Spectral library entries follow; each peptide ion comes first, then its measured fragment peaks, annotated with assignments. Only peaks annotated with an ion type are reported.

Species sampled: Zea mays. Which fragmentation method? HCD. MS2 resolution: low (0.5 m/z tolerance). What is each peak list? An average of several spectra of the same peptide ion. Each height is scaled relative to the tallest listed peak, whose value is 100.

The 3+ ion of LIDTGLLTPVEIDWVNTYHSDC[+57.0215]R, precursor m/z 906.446
159.1  19.8 imm. W
199.2  100.0 a2
227.2  35.0 b2
335.2  98.0 y2
342.2  30.5 b3
482.3  24.0 b5-H2O
500.3  41.0 b5
537.4  33.1 y4
613.5  21.1 b6
674.4  42.4 y5
837.5  28.5 y6
938.4  33.9 y7
946.4  69.3 y15 2+
996.9  25.5 y16 2+
1052.5  69.0 y8
1151.6  40.8 y9
1152.6  35.0 y9 M+1
1337.6  41.9 y10
1452.7  42.1 y11
1566.9  21.4 b14
ID confidence: almost certain

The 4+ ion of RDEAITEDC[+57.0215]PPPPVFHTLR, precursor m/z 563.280
195.2  20.5 y3 2+
389.2  22.9 y3
435.5  37.5 y7 2+
472.3  44.8 b4
483.8  90.8 y8 2+
532.5  100.0 y9 2+
580.9  59.5 y10 2+
585.4  74.9 b5
586.3  23.5 b5 M+1
668.5  25.9 b6-H2O
686.5  36.6 b6
815.5  29.7 b7
869.6  56.4 y7
870.6  21.6 y7 M+1
930.5  71.2 b8
966.6  69.3 y8
967.6  28.2 y8 M+1
1063.6  31.5 y9
ID confidence: almost certain

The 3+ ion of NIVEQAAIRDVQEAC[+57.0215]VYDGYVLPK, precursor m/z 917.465
136.0  15.0 imm. Y
147.2  12.4 y1
200.2  100.0 a2
226.3  17.5 y2-H2O
228.1  49.2 b2
244.2  63.9 y2
327.3  23.3 b3
357.3  30.0 y3
456.3  14.7 b4 or y4
655.5  12.1 b6
676.5  21.6 y6
677.5  12.0 y6 M+1
769.5  10.4 b14 2+
791.5  13.3 y7
954.5  37.5 y8
955.6  20.8 y8 M+1
1053.6  18.3 y9
1084.2  18.7 y19 2+
1110.6  18.6 b10
1209.7  15.9 b11
1210.8  10.9 b11 M+1
1212.9  35.2 y21 2+
1213.7  28.5 y10
1214.7  10.5 y10 M+1
1262.4  31.3 y22 2+
1284.8  9.8 y11
ID confidence: almost certain

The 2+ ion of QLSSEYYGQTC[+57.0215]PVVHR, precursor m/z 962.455
175.2  20.1 y1
312.2  44.1 y2
399.2  7.4 b4-NH3
411.3  20.9 y3
492.3  11.6 y4-H2O
510.3  39.0 y4
511.3  8.3 y4 M+1
527.5  8.2 y9 2+ or b5-H2O
528.3  41.5 b5-NH3
529.3  7.7 b5-NH3 M+1
607.5  50.4 y5
608.6  17.4 y5 M+1
690.7  10.4 y11 2+
691.4  26.9 b6-NH3
692.4  6.2 b6-NH3 M+1
767.5  29.2 y6
854.5  7.4 b7-NH3
868.5  40.6 y7
869.5  11.1 y7 M+1
996.6  15.5 y8
1036.6  11.5 y9-NH3
1053.6  100.0 y9
1054.6  37.8 y9 M+1
1199.6  5.6 y10-NH3
1216.7  59.7 y10
1217.6  25.8 y10 M+1
1379.7  19.9 y11
1380.7  11.4 y11 M+1
ID confidence: almost certain